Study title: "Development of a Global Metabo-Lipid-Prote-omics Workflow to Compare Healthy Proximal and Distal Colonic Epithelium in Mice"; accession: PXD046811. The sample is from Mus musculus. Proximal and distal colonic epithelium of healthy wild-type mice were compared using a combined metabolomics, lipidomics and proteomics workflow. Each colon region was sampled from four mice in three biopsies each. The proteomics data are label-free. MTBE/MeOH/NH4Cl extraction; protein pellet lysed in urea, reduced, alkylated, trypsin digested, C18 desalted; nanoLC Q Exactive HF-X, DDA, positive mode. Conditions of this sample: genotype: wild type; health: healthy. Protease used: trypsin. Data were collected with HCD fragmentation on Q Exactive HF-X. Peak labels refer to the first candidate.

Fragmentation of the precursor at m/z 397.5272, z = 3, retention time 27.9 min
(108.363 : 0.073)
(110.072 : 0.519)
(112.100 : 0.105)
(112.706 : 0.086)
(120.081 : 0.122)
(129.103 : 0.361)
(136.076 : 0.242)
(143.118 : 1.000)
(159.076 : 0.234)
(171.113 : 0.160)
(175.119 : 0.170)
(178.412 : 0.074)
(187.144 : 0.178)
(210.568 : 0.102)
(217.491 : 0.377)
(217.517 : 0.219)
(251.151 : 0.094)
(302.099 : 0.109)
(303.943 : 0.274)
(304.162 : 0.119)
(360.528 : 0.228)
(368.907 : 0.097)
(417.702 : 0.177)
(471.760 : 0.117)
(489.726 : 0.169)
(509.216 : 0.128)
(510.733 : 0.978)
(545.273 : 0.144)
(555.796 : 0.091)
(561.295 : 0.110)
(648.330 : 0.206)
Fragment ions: a2+ at 143.118 | internal AS at 159.076 | b2+ at 171.113 | y1+ at 175.119 | internal GED at 302.099 | y2+ at 304.162 | y7++ at 417.702 | y9++ at 510.733 | y4+ at 561.295 | y5+ at 648.330
Putative IDs:
* GLGEDASKEER | 99%
Elemental formula: C47H79N15O21 | Calculated mass: 1189.5575 Da | Precursor error: +1.9 ppm | Share of listed intensity explained: 46% | Bonds covered: 6 of 10 | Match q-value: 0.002 | Taxon: Mus musculus | Measured neutral mass: 1189.560 Da | Order taken from the database: G1-L2, G3-E4, D5-A6, K8-E9